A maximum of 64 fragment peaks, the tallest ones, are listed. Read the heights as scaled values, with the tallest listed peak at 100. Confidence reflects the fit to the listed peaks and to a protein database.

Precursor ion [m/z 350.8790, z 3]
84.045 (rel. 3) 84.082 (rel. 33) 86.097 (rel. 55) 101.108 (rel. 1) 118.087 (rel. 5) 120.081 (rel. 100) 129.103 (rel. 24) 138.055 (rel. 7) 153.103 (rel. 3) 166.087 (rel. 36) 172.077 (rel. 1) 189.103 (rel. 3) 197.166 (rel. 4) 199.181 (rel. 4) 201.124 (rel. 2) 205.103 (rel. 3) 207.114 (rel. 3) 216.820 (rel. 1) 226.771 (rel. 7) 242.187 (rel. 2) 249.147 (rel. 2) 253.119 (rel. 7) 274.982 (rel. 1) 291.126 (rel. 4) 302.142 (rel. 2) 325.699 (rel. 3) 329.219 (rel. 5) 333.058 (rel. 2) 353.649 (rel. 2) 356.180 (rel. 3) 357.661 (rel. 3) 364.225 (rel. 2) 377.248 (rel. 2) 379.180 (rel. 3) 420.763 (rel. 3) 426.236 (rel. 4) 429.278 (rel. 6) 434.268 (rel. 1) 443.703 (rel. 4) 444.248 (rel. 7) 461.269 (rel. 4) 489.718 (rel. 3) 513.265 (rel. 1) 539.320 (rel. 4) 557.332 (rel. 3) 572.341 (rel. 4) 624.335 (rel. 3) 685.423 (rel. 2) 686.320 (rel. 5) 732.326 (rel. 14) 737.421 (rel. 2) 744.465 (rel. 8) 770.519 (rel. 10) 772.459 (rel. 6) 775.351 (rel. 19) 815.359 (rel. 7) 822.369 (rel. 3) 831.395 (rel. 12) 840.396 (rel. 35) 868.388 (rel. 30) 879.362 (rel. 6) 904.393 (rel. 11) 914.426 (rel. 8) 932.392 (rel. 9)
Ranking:
* KLSDKLLSF	99%
Mods: none | Calculated mass: 1049.6121 Da | Error: +2.9 ppm | Bonds covered: 7 of 8 | Species: Homo sapiens | Observed mass: 1049.615 Da
Peak identities: y1 at 166.087, y2 at 253.119, b2 at 242.187, b3 at 329.219, b4 at 444.248, b5 at 572.341, b6 at 685.423, b4-H2O at 426.236, b8-H2O^2 at 434.268, a1 at 101.108, immonium K-NH3 at 84.082, immonium L/I at 86.097, immonium F at 120.081

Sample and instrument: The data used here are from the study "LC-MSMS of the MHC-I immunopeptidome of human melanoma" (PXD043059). In terms of species, the sample is from Homo sapiens. There was no protease digestion in this experiment. Run on orbitrap.